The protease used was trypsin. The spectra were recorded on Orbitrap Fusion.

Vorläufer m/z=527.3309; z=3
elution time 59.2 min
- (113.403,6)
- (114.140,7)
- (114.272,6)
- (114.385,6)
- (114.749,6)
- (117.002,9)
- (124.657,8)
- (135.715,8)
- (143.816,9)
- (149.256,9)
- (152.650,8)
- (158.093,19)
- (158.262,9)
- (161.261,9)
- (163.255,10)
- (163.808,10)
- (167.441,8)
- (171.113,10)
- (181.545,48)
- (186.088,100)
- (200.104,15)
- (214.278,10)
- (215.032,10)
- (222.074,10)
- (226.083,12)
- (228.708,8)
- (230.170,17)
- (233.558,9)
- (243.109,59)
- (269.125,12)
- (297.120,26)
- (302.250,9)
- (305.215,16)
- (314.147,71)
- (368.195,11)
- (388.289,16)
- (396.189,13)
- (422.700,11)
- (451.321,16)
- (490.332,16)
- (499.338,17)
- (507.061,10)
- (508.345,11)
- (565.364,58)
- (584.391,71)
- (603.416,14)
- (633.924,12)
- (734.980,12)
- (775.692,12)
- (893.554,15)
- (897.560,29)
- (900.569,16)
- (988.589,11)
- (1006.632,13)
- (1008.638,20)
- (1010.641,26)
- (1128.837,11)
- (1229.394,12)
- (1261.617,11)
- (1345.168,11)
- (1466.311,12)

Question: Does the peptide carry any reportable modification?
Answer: Yes. To be listed: a TMTpro tag on K8 and a TMTpro tag on K11.

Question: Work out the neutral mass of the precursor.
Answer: Taking the proton mass 1.00728 off the m/z and then multiplying by 3 gives 1578.971 Da.

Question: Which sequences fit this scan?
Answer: NAGAVIGK(tmtpro)GGK(tmtpro)
Estimated confidence: almost certain

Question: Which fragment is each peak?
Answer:
y1 451.321
y2 508.345
y3 565.364
y4^2 499.338
y6^2 584.391
y7^2 633.924
b2 186.088
b3 243.109
b4 314.147
y2-18 490.332
b3-17 226.083
b4-17 297.120
b5-17 396.189
a2 158.093
internal AV 171.113
internal AGA 200.104
internal IGK(tmtpro) 603.416
whole tag 305.215

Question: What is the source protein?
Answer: Heterogeneous nuclear ribonucleoprotein K (Hnrnpk, P61979), residues 53 to 63.

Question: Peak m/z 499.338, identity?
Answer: m/z 499.338 is y4^2: the last 4 residues (KGGK), charge 2+.

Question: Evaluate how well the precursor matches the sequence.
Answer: Taking 527.3307 as the calculated m/z, the error equals +0.4 ppm.